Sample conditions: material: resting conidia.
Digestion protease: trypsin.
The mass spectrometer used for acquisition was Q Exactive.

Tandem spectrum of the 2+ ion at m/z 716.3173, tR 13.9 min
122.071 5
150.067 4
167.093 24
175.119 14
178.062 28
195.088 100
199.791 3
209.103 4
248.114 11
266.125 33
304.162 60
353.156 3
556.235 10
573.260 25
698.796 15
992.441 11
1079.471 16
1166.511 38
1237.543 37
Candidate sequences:
1) GHASSGSFQPGDER, confident, 99%
PTMs: none | Calculated mass: 1430.6175 Da | Error: +1.8 ppm | Explained intensity: 88% | Source protein: Conidiation-specific protein (Con-10), putative (AFUA_6G03210, Q4WD20) | Cleavage: one end was not made by the enzyme | Residues whose order the peaks leave open: G1-H2, G6-Q9, P10-D12
Assigned peaks:
ion	m/z
a2	167.093
y1	175.119
b2	195.088
internal HA	209.103
b3-H2O	248.114
b3	266.125
y2	304.162
b4	353.156
y5-NH3	556.235
y5	573.260
y9	992.441
y10	1079.471
y11	1166.511
y12	1237.543